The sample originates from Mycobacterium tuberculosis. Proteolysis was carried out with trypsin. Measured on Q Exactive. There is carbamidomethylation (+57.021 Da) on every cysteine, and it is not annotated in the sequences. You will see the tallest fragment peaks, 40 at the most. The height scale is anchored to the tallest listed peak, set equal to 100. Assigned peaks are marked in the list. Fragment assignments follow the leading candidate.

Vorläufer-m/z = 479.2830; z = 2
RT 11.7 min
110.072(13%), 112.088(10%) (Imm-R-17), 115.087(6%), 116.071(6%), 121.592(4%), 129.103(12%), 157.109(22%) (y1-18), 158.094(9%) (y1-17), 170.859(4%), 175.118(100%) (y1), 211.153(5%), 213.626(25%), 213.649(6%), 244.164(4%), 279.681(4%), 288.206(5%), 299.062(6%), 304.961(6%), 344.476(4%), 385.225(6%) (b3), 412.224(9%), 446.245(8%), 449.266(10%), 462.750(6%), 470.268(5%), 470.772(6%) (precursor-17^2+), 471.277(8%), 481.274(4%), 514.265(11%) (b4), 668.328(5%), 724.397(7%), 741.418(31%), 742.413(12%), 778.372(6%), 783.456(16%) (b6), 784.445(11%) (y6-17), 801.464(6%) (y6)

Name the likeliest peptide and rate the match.
RVEELRR
How sure: highly likely
Alternative assignments: none in contention

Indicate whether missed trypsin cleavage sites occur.
Missed after R1 and R6; count 2.

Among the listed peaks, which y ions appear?
y1 and y6.

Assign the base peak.
m/z 175.118 corresponds to y1, i.e. the last residue (R), charge 1+.

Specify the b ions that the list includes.
b3, b4 and b6.